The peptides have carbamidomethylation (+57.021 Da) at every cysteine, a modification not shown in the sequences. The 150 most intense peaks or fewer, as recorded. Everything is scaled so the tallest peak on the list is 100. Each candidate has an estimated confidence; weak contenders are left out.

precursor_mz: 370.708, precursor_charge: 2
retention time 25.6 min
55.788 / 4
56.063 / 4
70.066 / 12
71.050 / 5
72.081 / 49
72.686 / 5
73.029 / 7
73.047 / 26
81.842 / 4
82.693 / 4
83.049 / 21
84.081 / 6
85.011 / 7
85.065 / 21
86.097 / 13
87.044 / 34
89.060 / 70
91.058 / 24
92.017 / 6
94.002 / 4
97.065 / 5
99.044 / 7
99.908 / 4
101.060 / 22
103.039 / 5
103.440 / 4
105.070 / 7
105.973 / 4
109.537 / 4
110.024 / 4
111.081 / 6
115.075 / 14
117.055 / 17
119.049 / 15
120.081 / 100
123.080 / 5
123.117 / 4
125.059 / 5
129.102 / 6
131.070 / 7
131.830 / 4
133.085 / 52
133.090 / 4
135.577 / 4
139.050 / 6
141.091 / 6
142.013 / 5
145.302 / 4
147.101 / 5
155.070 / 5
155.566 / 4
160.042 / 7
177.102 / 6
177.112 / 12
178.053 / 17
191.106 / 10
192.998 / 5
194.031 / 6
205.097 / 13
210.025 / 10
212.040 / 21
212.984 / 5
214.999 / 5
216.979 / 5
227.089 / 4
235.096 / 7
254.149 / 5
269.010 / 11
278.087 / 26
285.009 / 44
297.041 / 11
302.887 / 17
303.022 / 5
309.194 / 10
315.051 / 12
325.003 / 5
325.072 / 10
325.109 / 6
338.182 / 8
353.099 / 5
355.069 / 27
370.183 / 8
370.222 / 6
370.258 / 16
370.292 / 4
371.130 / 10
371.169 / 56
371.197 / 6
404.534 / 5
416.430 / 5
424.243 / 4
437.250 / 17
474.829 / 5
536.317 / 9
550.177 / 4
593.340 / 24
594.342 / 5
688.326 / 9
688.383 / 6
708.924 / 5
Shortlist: no confident match

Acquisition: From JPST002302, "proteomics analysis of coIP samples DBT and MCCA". The biological material was derived from Mus musculus. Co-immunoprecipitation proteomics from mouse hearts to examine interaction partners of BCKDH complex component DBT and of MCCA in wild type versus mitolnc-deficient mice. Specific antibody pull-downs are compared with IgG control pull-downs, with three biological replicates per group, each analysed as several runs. Proteins were proteolysed with trypsin. Tandem mass spectra were obtained on Q Exactive by means of HCD fragmentation.